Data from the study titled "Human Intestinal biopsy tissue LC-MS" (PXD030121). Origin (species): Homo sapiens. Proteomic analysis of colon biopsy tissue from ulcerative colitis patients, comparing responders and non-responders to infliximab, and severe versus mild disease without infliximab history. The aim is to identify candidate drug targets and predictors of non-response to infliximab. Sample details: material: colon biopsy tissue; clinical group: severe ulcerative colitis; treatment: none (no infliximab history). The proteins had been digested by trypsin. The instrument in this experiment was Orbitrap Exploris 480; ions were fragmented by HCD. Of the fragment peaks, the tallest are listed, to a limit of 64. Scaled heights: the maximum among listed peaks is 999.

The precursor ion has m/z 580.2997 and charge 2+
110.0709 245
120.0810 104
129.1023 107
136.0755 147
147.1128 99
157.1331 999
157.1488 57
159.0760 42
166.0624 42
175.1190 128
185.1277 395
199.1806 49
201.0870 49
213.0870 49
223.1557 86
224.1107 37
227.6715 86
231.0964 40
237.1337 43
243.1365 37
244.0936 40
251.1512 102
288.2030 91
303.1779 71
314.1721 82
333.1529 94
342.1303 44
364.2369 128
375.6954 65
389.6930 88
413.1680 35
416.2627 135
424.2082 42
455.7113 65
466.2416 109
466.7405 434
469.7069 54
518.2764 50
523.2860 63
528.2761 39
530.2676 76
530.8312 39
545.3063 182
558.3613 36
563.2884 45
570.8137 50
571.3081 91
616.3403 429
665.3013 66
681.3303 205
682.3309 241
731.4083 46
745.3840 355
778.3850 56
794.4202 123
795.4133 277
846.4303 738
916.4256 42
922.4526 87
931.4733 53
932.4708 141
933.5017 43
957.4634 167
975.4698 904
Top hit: AIETEAELQR (99%)
Mods: none; Formula: C48H82N14O19; Theoretical neutral mass: 1158.5881 Da; Matched intensity: 52%; Bond coverage: 8 of 9; Termini: one end was not made by the enzyme
Interpreted peaks:
m/z 157.1331: a2
m/z 175.1190: y1
m/z 185.1277: b2
m/z 201.0870: int EA
m/z 213.0870: int ET-H2O
m/z 231.0964: int ET
m/z 303.1779: y2
m/z 314.1721: b3
m/z 416.2627: y3
m/z 528.2761: y4-NH3
m/z 545.3063: y4
m/z 616.3403: y5
m/z 745.3840: y6
m/z 846.4303: y7
m/z 957.4634: y8-H2O
m/z 975.4698: y8